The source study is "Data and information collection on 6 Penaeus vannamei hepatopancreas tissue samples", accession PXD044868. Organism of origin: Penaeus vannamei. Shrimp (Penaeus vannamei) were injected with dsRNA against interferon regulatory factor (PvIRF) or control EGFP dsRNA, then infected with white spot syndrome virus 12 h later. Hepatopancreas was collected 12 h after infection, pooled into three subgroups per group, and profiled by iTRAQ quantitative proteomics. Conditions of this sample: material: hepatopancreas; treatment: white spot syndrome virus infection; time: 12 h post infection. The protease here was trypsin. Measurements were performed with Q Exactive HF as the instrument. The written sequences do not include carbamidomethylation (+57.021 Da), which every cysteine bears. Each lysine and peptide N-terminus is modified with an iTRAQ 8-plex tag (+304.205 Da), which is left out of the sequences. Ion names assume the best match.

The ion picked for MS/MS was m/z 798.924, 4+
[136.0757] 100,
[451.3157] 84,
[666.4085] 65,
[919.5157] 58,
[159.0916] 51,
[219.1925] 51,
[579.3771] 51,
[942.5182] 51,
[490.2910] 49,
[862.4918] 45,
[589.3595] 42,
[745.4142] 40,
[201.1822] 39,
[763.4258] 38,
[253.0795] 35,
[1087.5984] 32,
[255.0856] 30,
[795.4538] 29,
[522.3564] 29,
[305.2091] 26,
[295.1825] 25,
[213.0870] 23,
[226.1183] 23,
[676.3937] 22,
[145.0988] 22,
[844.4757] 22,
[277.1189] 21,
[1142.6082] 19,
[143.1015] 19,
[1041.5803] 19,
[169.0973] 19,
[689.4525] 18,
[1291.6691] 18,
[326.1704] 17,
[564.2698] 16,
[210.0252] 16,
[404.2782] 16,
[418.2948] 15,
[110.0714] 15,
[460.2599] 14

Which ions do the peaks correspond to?
451.3157 y1, 522.3564 y2, 579.3771 y3, 666.4085 y4, 795.4538 y5, 942.5182 y6, 1041.5803 y7, 1291.6691 y9, 490.2910 b2, 589.3595 b3, 676.3937 b4, 763.4258 b5, 862.4918 b6, 919.5157 b7, 1087.5984 b9, 745.4142 b5-H2O, 844.4757 b6-H2O, 169.0973 internal-PA, 226.1183 internal-GPA, 277.1189 internal-FE, 136.0757 imm(Y), 159.0916 imm(W)

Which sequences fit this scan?
GQVSSVGPAITEDGWLSYVFESGAK
Probability: 0.99

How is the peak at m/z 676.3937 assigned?
At m/z 676.3937: b4, corresponding to the first 4 residues (GQVS), charge 1+.

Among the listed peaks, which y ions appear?
y1, y2, y3, y4, y5, y6, y7 and y9.

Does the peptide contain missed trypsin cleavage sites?
No missed sites.